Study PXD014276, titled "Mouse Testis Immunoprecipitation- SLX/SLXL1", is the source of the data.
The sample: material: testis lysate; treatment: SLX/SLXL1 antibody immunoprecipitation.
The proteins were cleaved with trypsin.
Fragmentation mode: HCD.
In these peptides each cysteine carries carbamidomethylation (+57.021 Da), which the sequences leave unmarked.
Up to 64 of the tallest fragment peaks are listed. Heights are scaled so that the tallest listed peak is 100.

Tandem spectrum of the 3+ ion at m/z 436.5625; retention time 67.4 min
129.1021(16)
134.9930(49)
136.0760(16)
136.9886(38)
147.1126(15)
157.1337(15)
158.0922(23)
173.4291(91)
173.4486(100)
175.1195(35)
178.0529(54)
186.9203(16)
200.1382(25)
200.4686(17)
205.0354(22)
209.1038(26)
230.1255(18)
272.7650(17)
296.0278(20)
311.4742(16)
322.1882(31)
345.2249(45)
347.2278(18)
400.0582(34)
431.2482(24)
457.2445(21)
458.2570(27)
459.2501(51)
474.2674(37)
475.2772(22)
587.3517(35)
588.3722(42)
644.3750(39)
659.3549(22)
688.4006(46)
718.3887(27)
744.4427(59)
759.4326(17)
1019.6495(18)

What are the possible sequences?
AHIHMMLEGLR
Estimated confidence: 99%

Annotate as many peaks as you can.
y1: 175.1195
y3: 345.2249
y4: 474.2674
y5: 587.3517
y6: 718.3887
b2: 209.1038
b3: 322.1882
b4: 459.2501
b4++: 230.1255
y1-NH3: 158.0922
y4-NH3: 457.2445